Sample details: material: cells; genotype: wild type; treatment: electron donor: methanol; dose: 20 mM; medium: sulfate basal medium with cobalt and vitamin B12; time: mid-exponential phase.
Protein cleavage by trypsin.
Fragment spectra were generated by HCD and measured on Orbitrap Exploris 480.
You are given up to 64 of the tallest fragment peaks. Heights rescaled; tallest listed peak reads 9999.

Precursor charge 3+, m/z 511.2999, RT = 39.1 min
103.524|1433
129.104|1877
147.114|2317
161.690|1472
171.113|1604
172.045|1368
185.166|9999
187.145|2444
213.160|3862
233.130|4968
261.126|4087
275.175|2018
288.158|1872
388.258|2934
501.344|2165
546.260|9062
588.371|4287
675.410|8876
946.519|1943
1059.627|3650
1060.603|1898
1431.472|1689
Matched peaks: y(1)+ 147.11 | y(2)+ 275.18 | y(3)+ 388.26 | y(4)+ 501.34 | y(5)+ 588.37 | y(6)+ 675.41 | y(9)+ 946.52 | y(10)+ 1059.63 | b(2)+ 213.16 | y(1)-H2O+ 129.10 | a(2)+ 185.17 | LG internal 171.11 | PY-CO internal 233.13 | PY internal 261.13 | SSI internal 288.16 | PYLGD internal 546.26
Proposed peptide: LVPYLGDVSSIIQK
Assignment confidence: near certain, 99%
Mods: none | Elemental formula: C71H118N16O21 | Calculated monoisotopic mass: 1530.8657 Da | Share of listed intensity explained: 86% | Bonds covered: 9 of 13 | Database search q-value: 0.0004